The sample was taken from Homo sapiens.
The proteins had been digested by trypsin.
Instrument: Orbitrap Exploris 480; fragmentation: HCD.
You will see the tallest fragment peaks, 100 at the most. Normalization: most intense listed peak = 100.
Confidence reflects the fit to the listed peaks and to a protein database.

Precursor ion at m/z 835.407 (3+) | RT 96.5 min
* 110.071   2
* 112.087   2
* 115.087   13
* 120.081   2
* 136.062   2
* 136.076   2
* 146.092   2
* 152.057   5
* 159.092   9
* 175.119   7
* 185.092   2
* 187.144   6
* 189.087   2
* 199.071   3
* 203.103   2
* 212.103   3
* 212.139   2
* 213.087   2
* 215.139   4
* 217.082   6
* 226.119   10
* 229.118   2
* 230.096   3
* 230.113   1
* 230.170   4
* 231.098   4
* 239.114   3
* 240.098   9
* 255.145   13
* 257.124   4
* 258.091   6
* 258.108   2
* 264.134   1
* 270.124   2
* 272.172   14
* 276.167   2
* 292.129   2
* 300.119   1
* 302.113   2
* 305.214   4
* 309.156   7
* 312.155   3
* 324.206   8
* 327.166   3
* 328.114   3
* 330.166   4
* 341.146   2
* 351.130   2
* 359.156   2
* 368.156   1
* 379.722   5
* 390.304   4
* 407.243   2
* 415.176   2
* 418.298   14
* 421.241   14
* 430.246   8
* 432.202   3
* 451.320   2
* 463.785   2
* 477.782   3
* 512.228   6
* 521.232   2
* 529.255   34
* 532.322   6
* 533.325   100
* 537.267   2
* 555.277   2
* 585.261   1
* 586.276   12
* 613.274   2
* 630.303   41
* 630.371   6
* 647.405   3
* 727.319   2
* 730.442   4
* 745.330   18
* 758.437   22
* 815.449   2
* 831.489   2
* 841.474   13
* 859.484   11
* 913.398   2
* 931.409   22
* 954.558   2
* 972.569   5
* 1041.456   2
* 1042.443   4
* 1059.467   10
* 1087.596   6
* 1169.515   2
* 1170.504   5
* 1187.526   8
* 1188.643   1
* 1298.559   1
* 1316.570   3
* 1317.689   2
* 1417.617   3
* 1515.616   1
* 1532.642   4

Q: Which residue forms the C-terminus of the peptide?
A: R, that is, arginine.

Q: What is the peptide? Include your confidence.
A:
* [+304.2071]-LDPQTLDTEQQWDTPC[+57.0215]PR (confidence 99%)

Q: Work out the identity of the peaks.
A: Imm-R-NH3 112.087, Imm-W 159.092, y1 175.119, int. DP-CO 185.092, int. TL-CO 187.144, int. DT-CO 189.087, int. DT-H2O 199.071, int. TE-CO 203.103, int. QT-H2O 212.103, int. DP 213.087, int. TL 215.139, int. DT 217.082, int. PQ 226.119, int. LD 229.118, int. PC[+57.0215]-CO 230.096, int. QT 230.113, int. TE 231.098, int. EQ-H2O 240.098, y2-NH3 255.145, int. QQ 257.124, int. PC[+57.0215] 258.091, int. EQ 258.108, y2 272.172, int. WD 302.113, cleaved tag 305.214, int. PQT-H2O 309.156, int. TLD-H2O 312.155, int. PQT 327.166, int. TLD 330.166, int. DPQ 341.146, int. TEQ 359.156, a1 390.304, y3-NH3 415.176, b1 418.298, y3 432.202, y4-NH3 512.228, y8-H2O^2 521.232, y4 529.255, b2 533.325, int. PQTLD 555.277, y9-H2O^2 585.261, y5-NH3 613.274, y5 630.303, y6-H2O 727.319, a4 730.442, y6 745.330, b4 758.437, a5 831.489, b5-H2O 841.474, b5 859.484, y7-H2O 913.398, y7 931.409, b6-H2O 954.558, b6 972.569, y8-H2O 1041.456, y8-NH3 1042.443, y8 1059.467, b7 1087.596, y9-H2O 1169.515, y9-NH3 1170.504, y9 1187.526, b8 1188.643, y10-H2O 1298.559, y10 1316.570, b9 1317.689, y11 1417.617, y12-NH3 1515.616, y12 1532.642

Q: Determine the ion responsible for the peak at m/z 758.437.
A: Ion: b4. m/z: 758.437. Corresponds to the first 4 residues (LDPQ), charge 1+.